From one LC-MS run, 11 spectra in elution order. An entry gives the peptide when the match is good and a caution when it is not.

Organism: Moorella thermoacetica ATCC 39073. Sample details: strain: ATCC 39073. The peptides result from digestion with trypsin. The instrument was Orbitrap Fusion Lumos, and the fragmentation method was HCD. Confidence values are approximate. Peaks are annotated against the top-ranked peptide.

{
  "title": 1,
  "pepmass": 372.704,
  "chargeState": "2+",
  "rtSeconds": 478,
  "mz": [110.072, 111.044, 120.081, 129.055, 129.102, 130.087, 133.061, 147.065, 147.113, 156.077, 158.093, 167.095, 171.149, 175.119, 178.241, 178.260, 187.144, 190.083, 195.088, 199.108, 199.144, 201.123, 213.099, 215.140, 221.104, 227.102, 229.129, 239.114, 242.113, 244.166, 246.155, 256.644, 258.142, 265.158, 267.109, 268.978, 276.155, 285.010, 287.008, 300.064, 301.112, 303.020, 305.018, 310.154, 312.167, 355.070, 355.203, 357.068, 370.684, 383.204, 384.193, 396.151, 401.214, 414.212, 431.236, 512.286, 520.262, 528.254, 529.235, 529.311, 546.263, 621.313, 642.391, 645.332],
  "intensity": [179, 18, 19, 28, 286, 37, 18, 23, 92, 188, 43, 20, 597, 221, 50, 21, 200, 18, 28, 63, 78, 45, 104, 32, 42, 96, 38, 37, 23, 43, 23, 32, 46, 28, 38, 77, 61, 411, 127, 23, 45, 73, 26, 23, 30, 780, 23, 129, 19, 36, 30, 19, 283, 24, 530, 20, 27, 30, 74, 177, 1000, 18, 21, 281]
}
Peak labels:
ion	m/z
y1-NH3+	158.09
a2+	171.15
y1+	175.12
b2+	199.14
y2-NH3+	229.13
y2+	246.16
DGQ internal	301.11
y4-NH3+	414.21
y4+	431.24
y5-H2O+	528.25
y5-NH3+	529.24
y5+	546.26
y6+	645.33
Potential peptides:
1. VVDGQAR [probable, 85%]
2. something unlisted [unlikely, 15%]
Elemental formula: C30H53N11O11; Matched intensity: 41%; Bond coverage: 5 of 6; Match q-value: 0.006

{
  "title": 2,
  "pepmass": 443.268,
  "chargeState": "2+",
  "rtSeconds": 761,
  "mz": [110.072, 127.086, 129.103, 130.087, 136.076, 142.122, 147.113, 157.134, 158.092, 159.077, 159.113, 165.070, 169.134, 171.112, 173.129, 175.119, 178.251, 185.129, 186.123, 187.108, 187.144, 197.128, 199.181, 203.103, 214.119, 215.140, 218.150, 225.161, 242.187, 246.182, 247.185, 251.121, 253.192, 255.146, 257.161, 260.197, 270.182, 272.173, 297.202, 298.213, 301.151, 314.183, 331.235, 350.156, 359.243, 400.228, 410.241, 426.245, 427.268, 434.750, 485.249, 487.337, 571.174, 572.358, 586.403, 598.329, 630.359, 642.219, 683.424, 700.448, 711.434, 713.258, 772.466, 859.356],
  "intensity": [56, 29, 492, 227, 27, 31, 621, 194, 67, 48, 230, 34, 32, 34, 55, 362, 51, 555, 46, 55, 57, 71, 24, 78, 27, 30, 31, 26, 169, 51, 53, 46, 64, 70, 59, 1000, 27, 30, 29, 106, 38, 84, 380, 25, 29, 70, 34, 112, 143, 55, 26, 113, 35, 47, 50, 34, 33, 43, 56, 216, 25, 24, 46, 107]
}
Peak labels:
ion	m/z
y1-NH3+	158.09
y1+	175.12
precursor-NH3++	434.75
b4+	485.25
b5+	598.33
Potential peptides:
1. RQAELIR [unlikely, 20%]
2. RQAELLR [unlikely, 10%]
3. something unlisted [likely, 70%]
Leucine and isoleucine cannot be told apart here.

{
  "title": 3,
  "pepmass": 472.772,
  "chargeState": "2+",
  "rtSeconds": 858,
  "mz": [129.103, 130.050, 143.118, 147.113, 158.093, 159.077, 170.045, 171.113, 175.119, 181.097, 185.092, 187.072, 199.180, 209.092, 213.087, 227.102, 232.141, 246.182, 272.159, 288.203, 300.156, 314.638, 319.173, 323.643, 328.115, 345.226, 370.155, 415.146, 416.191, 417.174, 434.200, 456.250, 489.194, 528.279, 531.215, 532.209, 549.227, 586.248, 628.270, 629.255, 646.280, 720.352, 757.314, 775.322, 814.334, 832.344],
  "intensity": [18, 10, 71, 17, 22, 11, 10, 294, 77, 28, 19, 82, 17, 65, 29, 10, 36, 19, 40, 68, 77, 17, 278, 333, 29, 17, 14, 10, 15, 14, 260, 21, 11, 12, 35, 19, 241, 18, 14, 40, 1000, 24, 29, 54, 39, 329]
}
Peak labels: none made
Potential peptides: none found
Part of the spectrum fits: LGEPDDSGR (2+), giving b2+ 171.11, y1+ 175.12, y2+ 232.14, b3+ 300.16, y3+ 319.17, y4+ 434.20, y5+ 549.23, y6+ 646.28, y7+ 775.32, y8+ 832.34

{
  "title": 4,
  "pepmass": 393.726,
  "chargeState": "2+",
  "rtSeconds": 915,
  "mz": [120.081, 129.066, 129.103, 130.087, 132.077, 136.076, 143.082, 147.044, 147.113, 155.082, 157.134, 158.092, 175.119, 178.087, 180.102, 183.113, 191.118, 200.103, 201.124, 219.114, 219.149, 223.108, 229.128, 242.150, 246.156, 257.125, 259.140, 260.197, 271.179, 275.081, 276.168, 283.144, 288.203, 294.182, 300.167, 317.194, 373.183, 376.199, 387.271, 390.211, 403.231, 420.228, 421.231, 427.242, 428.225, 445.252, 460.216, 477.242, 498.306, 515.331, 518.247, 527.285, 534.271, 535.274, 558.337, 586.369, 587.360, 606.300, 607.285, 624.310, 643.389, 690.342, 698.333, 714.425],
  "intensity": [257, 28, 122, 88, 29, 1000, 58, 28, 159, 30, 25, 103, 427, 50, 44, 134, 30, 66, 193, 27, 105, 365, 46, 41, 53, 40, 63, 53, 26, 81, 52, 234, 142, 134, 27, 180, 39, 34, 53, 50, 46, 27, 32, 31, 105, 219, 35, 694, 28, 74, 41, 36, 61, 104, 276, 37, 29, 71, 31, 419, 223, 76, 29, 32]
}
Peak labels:
ion	m/z
y1-NH3+	158.09
y1+	175.12
a2+	201.12
y2-NH3+	229.13
y2+	246.16
y3-NH3+	300.17
y3+	317.19
y4-H2O+	427.24
y4-NH3+	428.23
y4+	445.25
y5+	558.34
Potential peptides:
1. EVLQAAR [probable, 95%]
Elemental formula: C33H59N11O11; Matched intensity: 22%; Bond coverage: 5 of 6; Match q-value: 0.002

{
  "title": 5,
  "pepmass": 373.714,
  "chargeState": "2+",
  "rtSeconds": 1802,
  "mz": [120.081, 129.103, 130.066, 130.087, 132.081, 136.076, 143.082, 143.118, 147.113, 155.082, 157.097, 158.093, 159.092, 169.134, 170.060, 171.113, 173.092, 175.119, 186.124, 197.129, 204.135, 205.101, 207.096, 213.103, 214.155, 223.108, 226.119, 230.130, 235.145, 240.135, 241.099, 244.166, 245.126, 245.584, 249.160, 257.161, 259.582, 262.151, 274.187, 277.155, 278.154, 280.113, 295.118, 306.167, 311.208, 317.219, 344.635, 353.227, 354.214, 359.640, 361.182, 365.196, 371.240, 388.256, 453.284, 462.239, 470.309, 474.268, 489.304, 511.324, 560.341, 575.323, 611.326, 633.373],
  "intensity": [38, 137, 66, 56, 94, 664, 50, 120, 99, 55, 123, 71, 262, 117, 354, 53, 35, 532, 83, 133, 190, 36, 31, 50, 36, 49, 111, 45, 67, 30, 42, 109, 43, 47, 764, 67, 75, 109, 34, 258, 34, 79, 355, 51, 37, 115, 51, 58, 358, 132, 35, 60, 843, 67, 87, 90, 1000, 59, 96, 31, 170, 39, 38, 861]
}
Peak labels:
ion	m/z
y1-H2O+	129.10
y1-NH3+	130.09
y1+	147.11
imm W	159.09
y2-H2O+	186.12
y2+	204.14
a2+	230.13
y3+	317.22
y4+	388.26
y5+	489.30
y6+	560.34
Potential peptides:
1. WATALGK [probable, 90%]
Elemental formula: C35H55N9O9; Matched intensity: 13%; Bond coverage: 6 of 6; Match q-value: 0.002

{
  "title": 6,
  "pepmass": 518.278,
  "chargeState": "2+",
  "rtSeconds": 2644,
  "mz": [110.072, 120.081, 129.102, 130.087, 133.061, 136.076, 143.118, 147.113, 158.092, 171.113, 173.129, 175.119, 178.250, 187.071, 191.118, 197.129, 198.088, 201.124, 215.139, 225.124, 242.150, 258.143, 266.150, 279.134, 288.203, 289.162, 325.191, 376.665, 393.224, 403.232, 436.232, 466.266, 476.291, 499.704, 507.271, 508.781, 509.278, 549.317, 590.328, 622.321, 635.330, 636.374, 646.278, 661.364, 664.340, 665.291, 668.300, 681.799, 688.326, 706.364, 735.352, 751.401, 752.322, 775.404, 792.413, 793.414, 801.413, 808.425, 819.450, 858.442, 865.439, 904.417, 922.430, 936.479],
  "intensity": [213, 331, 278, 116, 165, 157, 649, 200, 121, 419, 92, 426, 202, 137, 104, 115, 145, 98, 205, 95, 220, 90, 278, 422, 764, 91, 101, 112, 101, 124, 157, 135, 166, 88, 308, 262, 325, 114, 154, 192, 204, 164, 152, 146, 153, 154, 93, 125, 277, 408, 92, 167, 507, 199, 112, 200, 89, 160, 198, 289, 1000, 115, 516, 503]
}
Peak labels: none made
Potential peptides: no peptide assigned

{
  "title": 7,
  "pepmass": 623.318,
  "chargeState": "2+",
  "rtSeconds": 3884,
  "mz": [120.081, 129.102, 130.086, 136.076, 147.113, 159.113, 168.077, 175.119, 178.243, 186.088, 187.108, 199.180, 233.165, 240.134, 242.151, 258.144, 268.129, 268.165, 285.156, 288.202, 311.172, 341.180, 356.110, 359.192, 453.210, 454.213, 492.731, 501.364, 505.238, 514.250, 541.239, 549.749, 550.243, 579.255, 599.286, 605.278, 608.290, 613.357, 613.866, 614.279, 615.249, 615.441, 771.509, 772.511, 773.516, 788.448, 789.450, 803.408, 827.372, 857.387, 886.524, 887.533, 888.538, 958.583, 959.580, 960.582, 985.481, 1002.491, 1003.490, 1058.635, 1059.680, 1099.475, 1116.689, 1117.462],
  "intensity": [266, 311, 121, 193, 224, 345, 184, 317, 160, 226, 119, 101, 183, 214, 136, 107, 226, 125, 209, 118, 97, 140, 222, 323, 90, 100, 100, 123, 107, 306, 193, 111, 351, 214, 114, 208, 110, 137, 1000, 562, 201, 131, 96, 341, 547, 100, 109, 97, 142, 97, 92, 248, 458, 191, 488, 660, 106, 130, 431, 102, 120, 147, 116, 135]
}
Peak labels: none made
Potential peptides: no confident match

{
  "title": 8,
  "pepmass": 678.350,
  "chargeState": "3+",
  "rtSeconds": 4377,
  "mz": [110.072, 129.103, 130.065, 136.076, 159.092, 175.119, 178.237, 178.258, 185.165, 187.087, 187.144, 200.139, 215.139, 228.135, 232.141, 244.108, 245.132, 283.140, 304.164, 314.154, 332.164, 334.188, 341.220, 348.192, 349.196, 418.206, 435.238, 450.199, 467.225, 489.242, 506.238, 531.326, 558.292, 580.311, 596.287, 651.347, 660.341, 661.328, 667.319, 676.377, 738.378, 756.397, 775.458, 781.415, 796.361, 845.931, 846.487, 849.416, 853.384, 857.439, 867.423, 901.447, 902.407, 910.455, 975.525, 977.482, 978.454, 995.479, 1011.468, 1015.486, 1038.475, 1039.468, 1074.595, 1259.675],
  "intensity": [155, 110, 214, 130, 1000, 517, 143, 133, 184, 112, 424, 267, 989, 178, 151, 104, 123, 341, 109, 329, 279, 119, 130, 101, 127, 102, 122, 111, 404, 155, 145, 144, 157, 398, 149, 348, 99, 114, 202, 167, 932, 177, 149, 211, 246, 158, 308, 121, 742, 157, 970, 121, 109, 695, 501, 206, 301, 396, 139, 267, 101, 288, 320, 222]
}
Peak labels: none made
Potential peptides: no peptide assigned

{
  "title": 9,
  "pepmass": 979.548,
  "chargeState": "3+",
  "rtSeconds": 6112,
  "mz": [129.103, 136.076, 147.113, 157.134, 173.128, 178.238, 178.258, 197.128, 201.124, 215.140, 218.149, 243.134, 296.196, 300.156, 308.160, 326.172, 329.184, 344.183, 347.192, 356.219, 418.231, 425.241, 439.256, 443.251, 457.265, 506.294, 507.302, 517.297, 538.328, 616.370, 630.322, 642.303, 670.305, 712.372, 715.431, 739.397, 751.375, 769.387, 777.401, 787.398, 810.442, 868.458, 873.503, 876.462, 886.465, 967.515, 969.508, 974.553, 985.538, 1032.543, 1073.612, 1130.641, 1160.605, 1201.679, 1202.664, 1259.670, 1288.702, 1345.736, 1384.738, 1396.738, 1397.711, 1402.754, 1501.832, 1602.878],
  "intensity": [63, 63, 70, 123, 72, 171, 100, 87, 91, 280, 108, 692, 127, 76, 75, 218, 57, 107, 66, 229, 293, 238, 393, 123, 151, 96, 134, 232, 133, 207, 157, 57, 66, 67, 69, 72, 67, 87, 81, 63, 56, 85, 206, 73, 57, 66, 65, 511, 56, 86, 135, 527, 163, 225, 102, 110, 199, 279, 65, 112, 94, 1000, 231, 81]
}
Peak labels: none made
Potential peptides: unknown
Part of the spectrum fits: IELTVGGSAGVTGTVVVAEAK (2+), giving y1+ 147.11, y2+ 218.15, b2+ 243.13, y3+ 347.19, b3+ 356.22, y4+ 418.23, b4+ 457.27, y5+ 517.30, y6+ 616.37, y7+ 715.43, y9+ 873.50, y10+ 974.55, y12+ 1130.64, y13+ 1201.68, y15+ 1345.74, y16+ 1402.75, y18+ 1602.88

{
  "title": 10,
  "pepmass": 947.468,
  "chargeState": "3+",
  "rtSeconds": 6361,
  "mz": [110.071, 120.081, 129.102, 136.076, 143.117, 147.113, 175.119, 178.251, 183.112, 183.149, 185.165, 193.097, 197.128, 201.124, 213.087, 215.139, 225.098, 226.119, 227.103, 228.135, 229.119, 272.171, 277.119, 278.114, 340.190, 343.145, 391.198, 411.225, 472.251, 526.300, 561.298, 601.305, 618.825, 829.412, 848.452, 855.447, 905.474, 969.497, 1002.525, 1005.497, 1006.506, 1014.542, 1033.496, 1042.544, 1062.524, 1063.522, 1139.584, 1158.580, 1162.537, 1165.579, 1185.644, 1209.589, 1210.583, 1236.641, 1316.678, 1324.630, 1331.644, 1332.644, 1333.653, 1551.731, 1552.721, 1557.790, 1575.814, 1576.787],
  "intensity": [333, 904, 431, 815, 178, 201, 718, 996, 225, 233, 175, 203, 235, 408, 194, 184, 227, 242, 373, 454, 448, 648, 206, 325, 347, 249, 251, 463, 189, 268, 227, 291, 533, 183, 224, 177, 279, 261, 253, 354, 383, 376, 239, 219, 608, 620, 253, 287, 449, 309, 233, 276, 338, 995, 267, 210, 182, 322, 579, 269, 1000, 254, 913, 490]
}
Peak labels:
ion	m/z
imm H	110.07
imm F	120.08
imm Y	136.08
y1+	175.12
b2-H2O+	226.12
b2-NH3+	227.10
GGI internal	228.14
b3+	391.20
b7++	411.23
y11-H2O++	561.30
y12++	618.83
y8+	848.45
y9+	905.47
y10+	1042.54
y11+	1139.58
b23-H2O++	1210.58
y12+	1236.64
b25-H2O++	1324.63
b25++	1333.65
y15+	1557.79
Potential peptides:
1. DKFGFLLDAFEYGTPPHGGIAFGLDR [probable, 90%]
Elemental formula: C134H190N32O37; Matched intensity: 36%; Bond coverage: 9 of 25; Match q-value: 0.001

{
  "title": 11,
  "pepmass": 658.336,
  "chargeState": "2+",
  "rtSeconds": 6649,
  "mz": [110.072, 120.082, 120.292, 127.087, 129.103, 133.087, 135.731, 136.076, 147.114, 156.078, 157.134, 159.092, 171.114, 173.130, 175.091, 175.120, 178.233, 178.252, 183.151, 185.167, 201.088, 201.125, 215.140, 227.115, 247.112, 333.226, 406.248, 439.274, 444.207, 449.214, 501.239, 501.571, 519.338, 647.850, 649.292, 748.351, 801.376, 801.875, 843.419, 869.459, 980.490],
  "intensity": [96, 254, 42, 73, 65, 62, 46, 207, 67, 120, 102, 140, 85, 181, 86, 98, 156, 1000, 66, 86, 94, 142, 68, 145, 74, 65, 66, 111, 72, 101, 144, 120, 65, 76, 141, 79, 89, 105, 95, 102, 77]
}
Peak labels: none made
Potential peptides: unassigned